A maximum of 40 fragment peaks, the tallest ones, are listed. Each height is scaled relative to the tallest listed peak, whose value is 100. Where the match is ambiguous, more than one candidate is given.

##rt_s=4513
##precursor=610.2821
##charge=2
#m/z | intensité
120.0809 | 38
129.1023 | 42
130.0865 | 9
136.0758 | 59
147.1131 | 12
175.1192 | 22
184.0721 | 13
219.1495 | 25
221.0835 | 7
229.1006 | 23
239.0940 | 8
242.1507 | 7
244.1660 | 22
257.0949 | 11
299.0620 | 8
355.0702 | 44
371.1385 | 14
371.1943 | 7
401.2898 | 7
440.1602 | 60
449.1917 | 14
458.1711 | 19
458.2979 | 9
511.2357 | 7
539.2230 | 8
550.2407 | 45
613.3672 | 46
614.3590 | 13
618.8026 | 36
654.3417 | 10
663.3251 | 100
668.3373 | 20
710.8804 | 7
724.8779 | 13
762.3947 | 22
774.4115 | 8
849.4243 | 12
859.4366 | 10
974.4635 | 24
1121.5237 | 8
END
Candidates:
#1 C(pyrocam)INSVLTC(cam)NR (75%)
#2 something unlisted (25%)
Neutral mass: 1218.550 Da
Peak identities:
* 175.1192 = y1
* 449.1917 = y3
* 550.2407 = y4
* 663.3251 = y5
* 762.3947 = y6
* 849.4243 = y7
* 257.0949 = b2
* 371.1385 = b3
* 458.1711 = b4
* 440.1602 = b4-18
* 539.2230 = b5-18
* 229.1006 = a2

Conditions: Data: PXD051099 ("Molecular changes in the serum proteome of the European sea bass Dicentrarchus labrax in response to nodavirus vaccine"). The sample material stems from Dicentrarchus labrax. Serum proteins run briefly into SDS-PAGE, excised as a single band, trypsin digested; peptides separated by reverse-phase nanoLC (Vanquish Neo) and analysed label-free on an Orbitrap Exploris 480. Sample details: material: blood serum. Digestion of the proteins employed trypsin. Data acquired on Orbitrap Exploris 480.